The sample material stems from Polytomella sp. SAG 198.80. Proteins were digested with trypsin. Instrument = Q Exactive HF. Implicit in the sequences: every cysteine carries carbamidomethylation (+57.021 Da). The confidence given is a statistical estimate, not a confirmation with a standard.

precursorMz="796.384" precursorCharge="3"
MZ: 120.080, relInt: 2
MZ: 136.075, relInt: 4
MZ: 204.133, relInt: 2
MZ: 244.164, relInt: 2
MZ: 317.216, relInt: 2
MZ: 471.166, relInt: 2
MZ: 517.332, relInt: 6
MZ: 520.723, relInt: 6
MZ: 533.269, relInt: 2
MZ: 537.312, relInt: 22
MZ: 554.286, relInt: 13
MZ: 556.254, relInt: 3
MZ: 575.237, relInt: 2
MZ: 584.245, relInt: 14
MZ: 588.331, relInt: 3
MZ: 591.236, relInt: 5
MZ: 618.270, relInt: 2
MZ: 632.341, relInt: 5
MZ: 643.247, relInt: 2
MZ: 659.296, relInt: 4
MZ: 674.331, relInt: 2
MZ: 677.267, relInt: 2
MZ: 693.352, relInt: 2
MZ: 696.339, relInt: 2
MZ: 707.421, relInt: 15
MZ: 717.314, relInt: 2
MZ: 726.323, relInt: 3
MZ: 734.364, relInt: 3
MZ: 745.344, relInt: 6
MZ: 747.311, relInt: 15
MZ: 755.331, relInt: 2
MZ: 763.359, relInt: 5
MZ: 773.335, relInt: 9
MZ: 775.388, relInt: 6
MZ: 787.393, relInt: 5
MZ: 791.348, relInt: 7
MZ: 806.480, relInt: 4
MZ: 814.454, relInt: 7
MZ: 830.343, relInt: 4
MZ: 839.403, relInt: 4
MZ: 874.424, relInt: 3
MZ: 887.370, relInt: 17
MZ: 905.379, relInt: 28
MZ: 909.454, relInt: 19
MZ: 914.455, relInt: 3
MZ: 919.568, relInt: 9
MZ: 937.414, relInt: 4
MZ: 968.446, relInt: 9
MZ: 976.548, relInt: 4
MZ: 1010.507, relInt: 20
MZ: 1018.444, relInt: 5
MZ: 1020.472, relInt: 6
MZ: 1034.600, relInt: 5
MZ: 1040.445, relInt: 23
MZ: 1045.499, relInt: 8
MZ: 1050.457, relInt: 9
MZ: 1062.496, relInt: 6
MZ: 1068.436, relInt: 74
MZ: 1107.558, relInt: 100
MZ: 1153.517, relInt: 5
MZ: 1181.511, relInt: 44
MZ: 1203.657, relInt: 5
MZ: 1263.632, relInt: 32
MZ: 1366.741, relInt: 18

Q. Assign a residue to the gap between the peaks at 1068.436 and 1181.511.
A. Observed 113.075, residue mass 113.084, matched to leucine or isoleucine (L/I).

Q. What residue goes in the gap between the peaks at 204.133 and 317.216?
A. Measured gap 113.083 versus residue mass 113.084: a match to leucine or isoleucine (L/I).

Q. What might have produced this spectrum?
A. MDSHLYTGYLVPTNYDSLLGK
Certainty: 99%

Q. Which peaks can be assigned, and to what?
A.
m/z 204.133: y2
m/z 317.216: y3
m/z 517.332: y5
m/z 909.454: y8
m/z 1010.507: y9
m/z 1107.558: y10
m/z 554.286: y10^2
m/z 471.166: b4
m/z 584.245: b5
m/z 747.311: b6
m/z 905.379: b8
m/z 1068.436: b9
m/z 1181.511: b10
m/z 830.343: b7-H2O
m/z 887.370: b8-H2O
m/z 556.254: a5
m/z 1040.445: a9
m/z 591.236: PTNYD internal
m/z 136.075: Y immonium